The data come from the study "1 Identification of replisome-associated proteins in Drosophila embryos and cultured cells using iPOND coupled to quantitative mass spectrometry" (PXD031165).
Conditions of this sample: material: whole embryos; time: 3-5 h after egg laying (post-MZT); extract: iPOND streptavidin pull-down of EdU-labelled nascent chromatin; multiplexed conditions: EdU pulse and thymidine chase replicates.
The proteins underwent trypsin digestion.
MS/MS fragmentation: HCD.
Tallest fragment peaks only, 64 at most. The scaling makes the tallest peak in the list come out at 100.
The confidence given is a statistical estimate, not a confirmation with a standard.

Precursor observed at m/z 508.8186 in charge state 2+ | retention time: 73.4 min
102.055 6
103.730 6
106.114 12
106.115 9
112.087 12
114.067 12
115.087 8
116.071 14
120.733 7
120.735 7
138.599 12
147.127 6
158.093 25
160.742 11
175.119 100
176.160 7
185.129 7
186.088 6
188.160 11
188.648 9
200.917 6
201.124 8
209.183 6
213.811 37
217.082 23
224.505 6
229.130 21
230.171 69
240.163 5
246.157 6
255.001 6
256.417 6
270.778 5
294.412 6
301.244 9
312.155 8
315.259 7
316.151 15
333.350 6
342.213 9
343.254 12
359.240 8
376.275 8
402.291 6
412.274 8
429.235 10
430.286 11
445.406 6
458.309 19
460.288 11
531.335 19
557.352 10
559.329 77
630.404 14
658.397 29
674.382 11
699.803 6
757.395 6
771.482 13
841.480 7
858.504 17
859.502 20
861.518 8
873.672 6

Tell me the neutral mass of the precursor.
It comes to 1015.623 Da, via (m/z − 1.00728) × 2.

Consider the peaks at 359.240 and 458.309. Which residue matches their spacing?
Observed difference: 99.069. Matching residue: valine (V). Residue mass: 99.068.

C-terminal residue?
R, that is, arginine.

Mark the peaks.
175.119	y1+ +R
246.157	y2+ +A
359.240	y3+ +L
458.309	y4+ +V
674.382	y6+ +SE
343.254	b1+ +(+229.16)-L
430.286	b2+ +S
559.329	b3+ +E
658.397	b4+ +V
771.482	b5+ +L
158.093	y1-NH3+
229.130	y2-NH3+
342.213	y3-NH3+
412.274	b2-H2O+
315.259	a1+
402.291	a2+
531.335	a3+
630.404	a4+
185.129	internal LA
217.082	internal SE
316.151	internal SEV
429.235	internal SEVL
102.055	Imm-E
112.087	Imm-R-NH3
230.171	tag ion

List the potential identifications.
(+229.16)-LSEVLAR
Reliability: 0.99

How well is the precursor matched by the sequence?
Theoretical m/z 508.8187; mass error -0.2 ppm.

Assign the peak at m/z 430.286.
Ion: b2+. m/z: 430.286. Corresponds to the first 2 residues (LS), charge 1+.